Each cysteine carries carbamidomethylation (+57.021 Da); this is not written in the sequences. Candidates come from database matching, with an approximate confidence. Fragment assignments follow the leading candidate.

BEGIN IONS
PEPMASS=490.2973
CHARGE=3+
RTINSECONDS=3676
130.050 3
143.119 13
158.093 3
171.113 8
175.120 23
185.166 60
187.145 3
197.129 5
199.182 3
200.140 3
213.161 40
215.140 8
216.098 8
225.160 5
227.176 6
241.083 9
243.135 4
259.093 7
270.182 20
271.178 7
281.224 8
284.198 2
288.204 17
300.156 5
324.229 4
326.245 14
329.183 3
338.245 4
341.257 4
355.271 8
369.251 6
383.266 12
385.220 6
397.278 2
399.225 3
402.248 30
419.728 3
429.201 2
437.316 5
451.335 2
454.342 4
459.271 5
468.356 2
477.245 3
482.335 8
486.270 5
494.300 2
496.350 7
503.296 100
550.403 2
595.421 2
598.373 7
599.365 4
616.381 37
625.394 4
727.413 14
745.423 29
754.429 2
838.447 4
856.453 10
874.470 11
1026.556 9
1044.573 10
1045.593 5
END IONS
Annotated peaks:
503.30,y4
185.17,a2
213.16,b2
616.38,y5
402.25,y3
745.42,y6
175.12,y1
270.18,int(LVG)
288.20,y2
727.41,y6-H2O
326.25,b3
143.12,int(GL-CO)
383.27,int(LLVG)
874.47,y7
856.45,y7-H2O
1044.57,y9
241.08,int(EE-H2O)
1026.56,y9-H2O
482.34,b5
216.10,int(TN)
215.14,int(LT)
171.11,int(GL)
271.18,y2-NH3
598.37,y5-H2O
259.09,int(EE)
227.18,int(LL)
385.22,y3-NH3
486.27,y4-NH3
300.16,int(GLE)
197.13,int(LT-H2O)
454.34,a5
243.14,int(LE)
199.18,int(LL-CO)
158.09,y1-NH3
399.23,int(VGLE)
329.18,int(LTN)
187.15,int(LT-CO)
595.42,b6
429.20,int(GLEE)
Peptide: VLLVGLEELTNIR, probability 99%
PTMs: none
Calculated monoisotopic mass: 1467.8661 Da
Explained intensity: 85%
Protein match: Protein fuzzy homolog (FUZ, Q9BT04)
Position in protein: 107-119
Taxon: Homo sapiens
Observed mass: 1467.870 Da
Residues the ladder does not order: V1-L2

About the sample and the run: The sample was prepared from Homo sapiens. Peptide fragmentation: HCD.